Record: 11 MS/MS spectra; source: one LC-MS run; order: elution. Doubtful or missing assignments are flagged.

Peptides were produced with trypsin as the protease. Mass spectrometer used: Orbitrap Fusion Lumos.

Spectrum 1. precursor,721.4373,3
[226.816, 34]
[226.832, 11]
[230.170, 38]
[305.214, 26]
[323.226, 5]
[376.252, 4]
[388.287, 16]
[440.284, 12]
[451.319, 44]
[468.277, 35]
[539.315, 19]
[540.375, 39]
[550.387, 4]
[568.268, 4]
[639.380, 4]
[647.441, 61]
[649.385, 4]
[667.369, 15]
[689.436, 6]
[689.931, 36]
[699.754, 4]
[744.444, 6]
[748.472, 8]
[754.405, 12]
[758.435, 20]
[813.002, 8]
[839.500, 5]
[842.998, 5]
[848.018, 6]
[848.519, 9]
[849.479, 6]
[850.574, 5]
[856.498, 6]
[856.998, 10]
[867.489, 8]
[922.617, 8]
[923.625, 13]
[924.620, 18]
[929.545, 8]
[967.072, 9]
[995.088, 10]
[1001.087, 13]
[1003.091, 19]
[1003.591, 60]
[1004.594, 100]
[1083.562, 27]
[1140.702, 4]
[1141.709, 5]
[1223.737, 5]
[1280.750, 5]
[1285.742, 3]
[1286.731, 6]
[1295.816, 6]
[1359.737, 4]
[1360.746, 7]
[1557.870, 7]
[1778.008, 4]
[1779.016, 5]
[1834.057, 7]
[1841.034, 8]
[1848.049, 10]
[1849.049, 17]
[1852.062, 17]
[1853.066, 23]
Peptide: [TMTpro]-YAQSLTDK[TMTpro]PVK[TMTpro] - 0.99
Fragment assignments: 305.214 -> intact tag, 440.284 -> a(1)+, 451.319 -> y(1)+, 468.277 -> b(1)+, 539.315 -> b(2)+, 540.375 -> y(4)++, 550.387 -> y(2)+, 639.380 -> a(3)+, 647.441 -> y(3)+, 649.385 -> internal TDK[TMTpro], 667.369 -> b(3)+, 748.472 -> y(8)++, 754.405 -> b(4)+, 758.435 -> b(8)++, 839.500 -> y(10)-NH3++, 848.018 -> y(10)++, 848.519 -> y(10)++ iso1, 849.479 -> b(5)-H2O+, 856.498 -> b(10)++, 856.998 -> b(10)++ iso1, 867.489 -> b(5)+, 1083.562 -> b(7)+, 1295.816 -> y(6)+

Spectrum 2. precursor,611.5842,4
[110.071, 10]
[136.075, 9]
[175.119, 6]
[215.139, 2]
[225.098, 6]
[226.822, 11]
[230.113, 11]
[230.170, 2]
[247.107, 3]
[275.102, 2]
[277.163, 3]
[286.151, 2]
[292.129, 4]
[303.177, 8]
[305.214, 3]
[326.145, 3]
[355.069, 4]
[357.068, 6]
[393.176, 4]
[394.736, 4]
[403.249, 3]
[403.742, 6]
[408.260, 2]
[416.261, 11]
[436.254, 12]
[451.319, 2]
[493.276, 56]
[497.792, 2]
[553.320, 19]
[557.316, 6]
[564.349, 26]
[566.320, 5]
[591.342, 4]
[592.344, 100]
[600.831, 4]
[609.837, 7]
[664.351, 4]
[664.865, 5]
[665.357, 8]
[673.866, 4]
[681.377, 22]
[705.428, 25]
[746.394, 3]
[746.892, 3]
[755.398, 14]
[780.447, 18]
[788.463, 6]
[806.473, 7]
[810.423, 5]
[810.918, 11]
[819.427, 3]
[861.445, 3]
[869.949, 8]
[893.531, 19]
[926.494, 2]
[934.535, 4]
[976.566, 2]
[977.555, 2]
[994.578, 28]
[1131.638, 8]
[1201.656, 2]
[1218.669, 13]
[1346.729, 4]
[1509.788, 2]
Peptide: [TMTpro]-MGVITQYQSHTLVQHIQR - 0.99
Fragment assignments: 110.071 -> immonium H, 136.075 -> immonium Y, 175.119 -> y(1)+, 215.139 -> internal IT, 225.098 -> internal SH, 230.113 -> internal TQ, 277.163 -> y(4)++, 286.151 -> y(2)-NH3+, 292.129 -> internal QY, 303.177 -> y(2)+, 305.214 -> intact tag, 326.145 -> internal SHT, 393.176 -> internal TQY, 408.260 -> a(1)+, 416.261 -> y(3)+, 436.254 -> b(1)+, 493.276 -> b(2)+, 497.792 -> y(8)++, 553.320 -> y(4)+, 557.316 -> y(9)-H2O++, 564.349 -> a(3)+, 566.320 -> y(9)++, 592.344 -> b(3)+, 600.831 -> y(10)-H2O++, 609.837 -> y(10)++, 664.351 -> y(5)-NH3+, 664.865 -> y(11)-H2O++, 665.357 -> y(11)-NH3++, 673.866 -> y(11)++, 681.377 -> y(5)+, 705.428 -> b(4)+, 746.394 -> y(12)-H2O++, 746.892 -> y(12)-NH3++, 755.398 -> y(12)++, 780.447 -> y(6)+, 788.463 -> b(5)-H2O+, 806.473 -> b(5)+, 810.423 -> y(13)-H2O++, 810.918 -> y(13)-NH3++, 819.427 -> y(13)++, 861.445 -> y(14)-NH3++, 869.949 -> y(14)++, 893.531 -> y(7)+, 926.494 -> y(15)++, 934.535 -> b(6)+, 976.566 -> y(8)-H2O+, 977.555 -> y(8)-NH3+, 994.578 -> y(8)+, 1131.638 -> y(9)+, 1218.669 -> y(10)+, 1346.729 -> y(11)+, 1509.788 -> y(12)+

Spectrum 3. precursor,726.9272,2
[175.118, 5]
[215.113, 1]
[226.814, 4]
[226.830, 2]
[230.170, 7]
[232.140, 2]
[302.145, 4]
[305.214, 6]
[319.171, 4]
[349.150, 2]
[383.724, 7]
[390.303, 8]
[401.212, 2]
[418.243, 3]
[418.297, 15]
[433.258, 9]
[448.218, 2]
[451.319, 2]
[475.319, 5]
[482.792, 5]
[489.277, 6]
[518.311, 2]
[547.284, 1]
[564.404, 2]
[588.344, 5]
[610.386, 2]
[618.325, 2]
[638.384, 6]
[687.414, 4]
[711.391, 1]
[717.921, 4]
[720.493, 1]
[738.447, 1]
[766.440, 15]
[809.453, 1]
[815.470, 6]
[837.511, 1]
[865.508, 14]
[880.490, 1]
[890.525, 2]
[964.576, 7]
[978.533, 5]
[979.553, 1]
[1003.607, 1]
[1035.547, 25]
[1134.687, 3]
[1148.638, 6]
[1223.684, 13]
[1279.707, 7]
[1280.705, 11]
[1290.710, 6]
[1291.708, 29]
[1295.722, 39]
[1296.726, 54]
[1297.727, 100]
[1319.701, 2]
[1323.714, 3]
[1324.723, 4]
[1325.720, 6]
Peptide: [TMTpro]-LGYQVVAVSGR - 0.99
Fragment assignments: 175.118 -> y(1)+, 215.113 -> y(2)-NH3+, 232.140 -> y(2)+, 302.145 -> y(3)-NH3+, 305.214 -> intact tag, 319.171 -> y(3)+, 349.150 -> internal GYQ, 390.303 -> a(1)+, 401.212 -> y(4)-NH3+, 418.243 -> y(4)+, 418.297 -> b(1)+, 448.218 -> internal GYQV, 475.319 -> b(2)+, 489.277 -> y(5)+, 588.344 -> y(6)+, 610.386 -> a(3)+, 638.384 -> b(3)+, 687.414 -> y(7)+, 717.921 -> precursor-H2O++, 738.447 -> a(4)+, 766.440 -> b(4)+, 815.470 -> y(8)+, 837.511 -> a(5)+, 865.508 -> b(5)+, 964.576 -> b(6)+, 978.533 -> y(9)+, 1035.547 -> y(10)+, 1134.687 -> b(8)+

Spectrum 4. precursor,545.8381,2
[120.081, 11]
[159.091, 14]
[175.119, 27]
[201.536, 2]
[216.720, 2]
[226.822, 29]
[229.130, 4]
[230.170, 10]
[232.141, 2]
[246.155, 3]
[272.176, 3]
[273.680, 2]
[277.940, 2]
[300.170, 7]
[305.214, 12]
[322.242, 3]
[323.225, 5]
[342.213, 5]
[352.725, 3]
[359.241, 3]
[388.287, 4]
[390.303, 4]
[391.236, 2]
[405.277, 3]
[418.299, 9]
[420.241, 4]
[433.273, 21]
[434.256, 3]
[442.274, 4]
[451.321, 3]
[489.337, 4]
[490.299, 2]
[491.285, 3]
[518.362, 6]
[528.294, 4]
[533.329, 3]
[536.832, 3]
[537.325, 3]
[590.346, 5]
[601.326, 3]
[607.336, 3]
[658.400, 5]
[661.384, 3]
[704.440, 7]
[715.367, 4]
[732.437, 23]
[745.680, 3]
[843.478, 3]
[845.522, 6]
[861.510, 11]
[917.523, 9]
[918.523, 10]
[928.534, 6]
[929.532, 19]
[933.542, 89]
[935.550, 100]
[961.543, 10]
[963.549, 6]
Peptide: [TMTpro]-AGWLLAR - 0.80
Fragment assignments: 159.091 -> immonium W, 175.119 -> y(1)+, 229.130 -> y(2)-NH3+, 246.155 -> y(2)+, 305.214 -> intact tag, 342.213 -> y(3)-NH3+, 359.241 -> y(3)+, 405.277 -> a(2)+, 433.273 -> b(2)+, 536.832 -> precursor-H2O++, 537.325 -> precursor-NH3++, 658.400 -> y(5)+, 704.440 -> a(4)+, 732.437 -> b(4)+, 845.522 -> b(5)+

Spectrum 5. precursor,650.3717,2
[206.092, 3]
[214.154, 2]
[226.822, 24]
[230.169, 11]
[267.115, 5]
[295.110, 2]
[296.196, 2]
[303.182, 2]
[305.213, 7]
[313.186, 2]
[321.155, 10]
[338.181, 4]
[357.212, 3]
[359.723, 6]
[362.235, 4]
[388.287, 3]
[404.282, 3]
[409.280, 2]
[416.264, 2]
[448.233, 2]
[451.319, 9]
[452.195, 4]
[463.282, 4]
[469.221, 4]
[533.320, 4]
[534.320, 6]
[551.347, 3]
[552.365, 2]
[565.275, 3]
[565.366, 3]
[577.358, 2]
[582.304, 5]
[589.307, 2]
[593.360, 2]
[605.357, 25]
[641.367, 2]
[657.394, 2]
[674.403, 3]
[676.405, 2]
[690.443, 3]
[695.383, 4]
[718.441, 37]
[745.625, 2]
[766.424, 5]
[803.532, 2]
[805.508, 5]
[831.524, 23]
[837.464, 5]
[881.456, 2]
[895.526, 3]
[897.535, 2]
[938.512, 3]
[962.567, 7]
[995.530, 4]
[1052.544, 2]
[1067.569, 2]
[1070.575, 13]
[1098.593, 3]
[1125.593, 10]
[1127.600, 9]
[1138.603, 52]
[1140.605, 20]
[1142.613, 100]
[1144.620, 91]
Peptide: [TMTpro]-GTAALLMYR - 0.99
Fragment assignments: 305.213 -> intact tag, 321.155 -> y(2)-NH3+, 338.181 -> y(2)+, 357.212 -> internal TAAL, 362.235 -> b(1)+, 452.195 -> y(3)-NH3+, 463.282 -> b(2)+, 469.221 -> y(3)+, 534.320 -> b(3)+, 565.275 -> y(4)-NH3+, 577.358 -> a(4)+, 582.304 -> y(4)+, 605.357 -> b(4)+, 641.367 -> precursor-H2O++, 690.443 -> a(5)+, 695.383 -> y(5)+, 718.441 -> b(5)+, 766.424 -> y(6)+, 803.532 -> a(6)+, 831.524 -> b(6)+, 837.464 -> y(7)+, 938.512 -> y(8)+, 962.567 -> b(7)+

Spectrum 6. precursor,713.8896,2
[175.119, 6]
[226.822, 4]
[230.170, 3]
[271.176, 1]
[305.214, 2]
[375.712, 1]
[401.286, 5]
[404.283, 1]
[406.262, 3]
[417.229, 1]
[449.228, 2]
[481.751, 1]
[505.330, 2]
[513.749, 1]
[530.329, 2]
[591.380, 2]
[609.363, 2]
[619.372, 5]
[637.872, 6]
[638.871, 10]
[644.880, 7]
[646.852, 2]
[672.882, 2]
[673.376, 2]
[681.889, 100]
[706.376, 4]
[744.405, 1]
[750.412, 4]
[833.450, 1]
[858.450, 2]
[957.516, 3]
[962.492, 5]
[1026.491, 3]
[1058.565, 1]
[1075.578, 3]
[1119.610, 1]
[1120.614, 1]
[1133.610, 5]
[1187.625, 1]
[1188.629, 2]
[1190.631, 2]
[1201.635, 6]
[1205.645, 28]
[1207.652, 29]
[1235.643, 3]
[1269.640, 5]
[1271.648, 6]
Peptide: [TMTpro]-TVNMM[Oxidation]ELIR - 0.90
Fragment assignments: 175.119 -> y(1)+, 271.176 -> y(2)-NH3+, 305.214 -> intact tag, 401.286 -> y(3)+, 406.262 -> b(1)+, 505.330 -> b(2)+, 530.329 -> y(4)+, 591.380 -> a(3)+, 619.372 -> b(3)+, 681.889 -> precursor-CH4SO++, 744.405 -> y(6)-CH4SO+, 750.412 -> b(4)+, 833.450 -> b(5)-CH4SO+, 858.450 -> y(7)-CH4SO+, 957.516 -> y(8)-CH4SO+, 962.492 -> b(6)-CH4SO+, 1026.491 -> b(6)+, 1075.578 -> b(7)-CH4SO+, 1235.643 -> b(8)-NH3+

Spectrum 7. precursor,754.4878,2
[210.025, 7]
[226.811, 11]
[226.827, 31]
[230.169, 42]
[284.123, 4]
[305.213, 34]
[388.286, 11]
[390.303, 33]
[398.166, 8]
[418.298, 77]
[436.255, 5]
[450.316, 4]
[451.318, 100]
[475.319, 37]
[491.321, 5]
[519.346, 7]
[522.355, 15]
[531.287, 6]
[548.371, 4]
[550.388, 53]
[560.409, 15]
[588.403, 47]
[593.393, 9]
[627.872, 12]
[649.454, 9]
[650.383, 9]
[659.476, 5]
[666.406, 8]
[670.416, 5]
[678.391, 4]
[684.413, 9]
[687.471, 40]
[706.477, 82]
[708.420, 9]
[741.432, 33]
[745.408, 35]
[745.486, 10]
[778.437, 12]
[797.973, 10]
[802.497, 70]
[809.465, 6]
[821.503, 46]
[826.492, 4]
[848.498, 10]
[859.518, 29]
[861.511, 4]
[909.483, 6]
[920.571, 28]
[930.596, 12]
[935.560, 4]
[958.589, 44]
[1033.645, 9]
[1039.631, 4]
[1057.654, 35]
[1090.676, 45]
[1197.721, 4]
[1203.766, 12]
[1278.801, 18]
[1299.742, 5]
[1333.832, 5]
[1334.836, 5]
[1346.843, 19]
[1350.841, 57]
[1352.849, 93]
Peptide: [TMTpro]-IGLVDGVVK[TMTpro] - 0.99
Fragment assignments: 305.213 -> intact tag, 390.303 -> a(1)+, 418.298 -> b(1)+, 451.318 -> y(1)+, 475.319 -> b(2)+, 550.388 -> y(2)+, 560.409 -> a(3)+, 588.403 -> b(3)+, 649.454 -> y(3)+, 659.476 -> a(4)+, 687.471 -> b(4)+, 706.477 -> y(4)+, 745.486 -> precursor-H2O++, 802.497 -> b(5)+, 821.503 -> y(5)+, 859.518 -> b(6)+, 920.571 -> y(6)+, 930.596 -> a(7)+, 958.589 -> b(7)+, 1057.654 -> b(8)+, 1090.676 -> y(8)+

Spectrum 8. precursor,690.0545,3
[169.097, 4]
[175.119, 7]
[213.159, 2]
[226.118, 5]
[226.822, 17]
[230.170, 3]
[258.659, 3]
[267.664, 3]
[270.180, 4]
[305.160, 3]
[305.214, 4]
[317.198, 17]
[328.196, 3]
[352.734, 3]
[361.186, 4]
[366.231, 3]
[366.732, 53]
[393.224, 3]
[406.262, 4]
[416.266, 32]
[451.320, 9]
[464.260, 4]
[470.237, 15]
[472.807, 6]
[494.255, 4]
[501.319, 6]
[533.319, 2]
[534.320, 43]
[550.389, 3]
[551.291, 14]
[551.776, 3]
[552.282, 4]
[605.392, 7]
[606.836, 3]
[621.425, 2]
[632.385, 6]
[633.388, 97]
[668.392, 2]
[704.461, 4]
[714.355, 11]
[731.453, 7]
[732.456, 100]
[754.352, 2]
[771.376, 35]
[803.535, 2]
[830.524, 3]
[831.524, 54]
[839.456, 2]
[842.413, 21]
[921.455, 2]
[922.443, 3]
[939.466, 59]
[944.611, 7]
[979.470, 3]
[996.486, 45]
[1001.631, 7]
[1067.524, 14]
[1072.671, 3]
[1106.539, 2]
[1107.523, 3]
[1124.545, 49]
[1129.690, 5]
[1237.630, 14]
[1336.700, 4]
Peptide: [TMTpro]-TQVVVLGAGPAGYSAAFR - 0.99
Fragment assignments: 169.097 -> internal PA, 175.119 -> y(1)+, 213.159 -> internal VL, 226.118 -> internal AGP, 270.180 -> internal VLG, 305.160 -> y(2)-NH3+, 305.214 -> intact tag, 393.224 -> y(3)+, 406.262 -> b(1)+, 464.260 -> y(4)+, 470.237 -> y(9)++, 534.320 -> b(2)+, 551.291 -> y(5)+, 605.392 -> a(3)+, 633.388 -> b(3)+, 704.461 -> a(4)+, 714.355 -> y(6)+, 732.456 -> b(4)+, 754.352 -> y(7)-NH3+, 771.376 -> y(7)+, 803.535 -> a(5)+, 831.524 -> b(5)+, 842.413 -> y(8)+, 921.455 -> y(9)-H2O+, 922.443 -> y(9)-NH3+, 939.466 -> y(9)+, 944.611 -> b(6)+, 979.470 -> y(10)-NH3+, 996.486 -> y(10)+, 1001.631 -> b(7)+, 1067.524 -> y(11)+, 1072.671 -> b(8)+, 1106.539 -> y(12)-H2O+, 1107.523 -> y(12)-NH3+, 1124.545 -> y(12)+, 1129.690 -> b(9)+, 1237.630 -> y(13)+, 1336.700 -> y(14)+

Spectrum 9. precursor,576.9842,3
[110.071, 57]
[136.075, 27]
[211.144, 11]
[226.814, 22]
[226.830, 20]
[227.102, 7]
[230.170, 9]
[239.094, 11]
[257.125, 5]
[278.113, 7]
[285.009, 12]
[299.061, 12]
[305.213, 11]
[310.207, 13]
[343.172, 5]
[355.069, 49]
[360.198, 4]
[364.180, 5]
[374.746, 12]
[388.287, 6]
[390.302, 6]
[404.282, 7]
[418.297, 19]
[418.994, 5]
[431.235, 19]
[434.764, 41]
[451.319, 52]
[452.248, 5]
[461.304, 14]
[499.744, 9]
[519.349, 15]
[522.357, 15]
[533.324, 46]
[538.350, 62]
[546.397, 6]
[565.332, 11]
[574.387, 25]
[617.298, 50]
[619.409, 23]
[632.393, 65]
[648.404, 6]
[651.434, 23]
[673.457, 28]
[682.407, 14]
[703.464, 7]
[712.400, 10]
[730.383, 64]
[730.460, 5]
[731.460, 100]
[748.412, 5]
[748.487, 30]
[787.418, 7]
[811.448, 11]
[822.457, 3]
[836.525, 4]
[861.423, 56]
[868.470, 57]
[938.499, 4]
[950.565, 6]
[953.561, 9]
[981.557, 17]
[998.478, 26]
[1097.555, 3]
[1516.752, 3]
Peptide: [TMTpro]-LDVVHMLGEAGGAR - 0.99
Fragment assignments: 110.071 -> immonium H, 257.125 -> internal AGGA, 305.213 -> intact tag, 343.172 -> y(4)-NH3+, 360.198 -> y(4)+, 390.302 -> a(1)+, 418.297 -> b(1)+, 431.235 -> y(5)+, 434.764 -> b(5)++, 499.744 -> y(10)++, 533.324 -> b(2)+, 617.298 -> y(7)+, 632.393 -> b(3)+, 703.464 -> a(4)+, 730.383 -> y(8)+, 731.460 -> b(4)+, 861.423 -> y(9)+, 981.557 -> b(6)-H2O+, 998.478 -> y(10)+, 1097.555 -> y(11)+
Probable second peptide in the scan: [TMTpro]-LTYEGLPLSK[TMTpro] (3+, m/z 577.02): 451.319 -> y(1)+, 519.349 -> b(2)+, 538.350 -> y(2)+, 651.434 -> y(3)+, 682.407 -> b(3)+, 748.487 -> y(4)+, 811.448 -> b(4)+, 868.470 -> b(5)+

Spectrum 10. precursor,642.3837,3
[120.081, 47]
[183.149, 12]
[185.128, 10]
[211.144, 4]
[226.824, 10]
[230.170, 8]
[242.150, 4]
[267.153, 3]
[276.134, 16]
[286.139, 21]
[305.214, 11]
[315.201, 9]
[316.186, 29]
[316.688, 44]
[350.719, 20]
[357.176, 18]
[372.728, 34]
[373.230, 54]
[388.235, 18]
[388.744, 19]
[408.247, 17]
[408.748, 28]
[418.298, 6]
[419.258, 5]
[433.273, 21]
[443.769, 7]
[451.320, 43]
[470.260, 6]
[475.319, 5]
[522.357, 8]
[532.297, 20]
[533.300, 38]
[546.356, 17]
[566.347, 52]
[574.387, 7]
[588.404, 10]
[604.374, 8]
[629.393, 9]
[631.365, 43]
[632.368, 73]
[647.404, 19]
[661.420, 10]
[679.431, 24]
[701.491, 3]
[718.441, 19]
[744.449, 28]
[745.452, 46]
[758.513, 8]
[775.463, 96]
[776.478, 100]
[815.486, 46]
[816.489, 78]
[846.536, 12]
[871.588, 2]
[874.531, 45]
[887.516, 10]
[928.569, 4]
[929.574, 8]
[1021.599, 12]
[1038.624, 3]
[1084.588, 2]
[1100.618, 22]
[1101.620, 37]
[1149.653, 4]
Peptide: [TMTpro]-QLTAGVFQPLDK[TMTpro] - 0.99
Fragment assignments: 120.081 -> immonium F, 183.149 -> internal PL-CO, 211.144 -> internal PL, 276.134 -> internal FQ, 305.214 -> intact tag, 388.744 -> y(4)++, 433.273 -> b(1)+, 443.769 -> y(5)-H2O++, 451.320 -> y(1)+, 546.356 -> b(2)+, 566.347 -> y(2)+, 629.393 -> b(3)-H2O+, 647.404 -> b(3)+, 661.420 -> y(3)-H2O+, 679.431 -> y(3)+, 718.441 -> b(4)+, 775.463 -> b(5)+, 776.478 -> y(4)+, 846.536 -> a(6)+, 874.531 -> b(6)+, 887.516 -> y(5)-NH3+, 1021.599 -> b(7)+, 1149.653 -> b(8)+
Probable second peptide in the scan: [TMTpro]-IAVIGLTTDDTAK[TMTpro] (3+, m/z 642.72): 522.357 -> y(2)+, 588.404 -> b(3)+, 701.491 -> b(4)+, 758.513 -> b(5)+, 871.588 -> b(6)+

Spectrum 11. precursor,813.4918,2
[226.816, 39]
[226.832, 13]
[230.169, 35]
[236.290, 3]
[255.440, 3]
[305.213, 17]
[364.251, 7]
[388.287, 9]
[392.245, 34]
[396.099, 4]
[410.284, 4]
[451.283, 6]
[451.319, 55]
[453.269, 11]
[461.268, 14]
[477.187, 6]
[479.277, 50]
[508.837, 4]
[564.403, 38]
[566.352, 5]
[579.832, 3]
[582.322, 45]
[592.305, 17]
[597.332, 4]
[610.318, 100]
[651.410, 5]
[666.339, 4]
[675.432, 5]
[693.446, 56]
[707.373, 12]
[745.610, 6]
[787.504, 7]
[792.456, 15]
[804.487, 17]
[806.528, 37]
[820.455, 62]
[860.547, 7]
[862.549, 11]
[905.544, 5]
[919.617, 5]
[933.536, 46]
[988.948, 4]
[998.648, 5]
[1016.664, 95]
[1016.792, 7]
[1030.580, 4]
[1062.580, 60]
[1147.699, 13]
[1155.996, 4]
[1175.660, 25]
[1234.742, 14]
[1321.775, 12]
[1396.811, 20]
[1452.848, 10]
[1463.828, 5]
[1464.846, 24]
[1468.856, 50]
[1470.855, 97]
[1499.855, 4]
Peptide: [TMTpro]-SSMPIIELK[TMTpro] - 0.99
Fragment assignments: 305.213 -> intact tag, 364.251 -> a(1)+, 392.245 -> b(1)+, 451.283 -> a(2)+, 451.319 -> y(1)+, 453.269 -> internal PIIE, 461.268 -> b(2)-H2O+, 479.277 -> b(2)+, 508.837 -> y(6)++, 564.403 -> y(2)+, 566.352 -> internal PIIEL, 582.322 -> a(3)+, 592.305 -> b(3)-H2O+, 610.318 -> b(3)+, 675.432 -> y(3)-H2O+, 693.446 -> y(3)+, 707.373 -> b(4)+, 792.456 -> a(5)+, 804.487 -> precursor-H2O++, 806.528 -> y(4)+, 820.455 -> b(5)+, 905.544 -> a(6)+, 919.617 -> y(5)+, 933.536 -> b(6)+, 998.648 -> y(6)-H2O+, 1016.664 -> y(6)+, 1062.580 -> b(7)+, 1147.699 -> y(7)+, 1175.660 -> b(8)+, 1234.742 -> y(8)+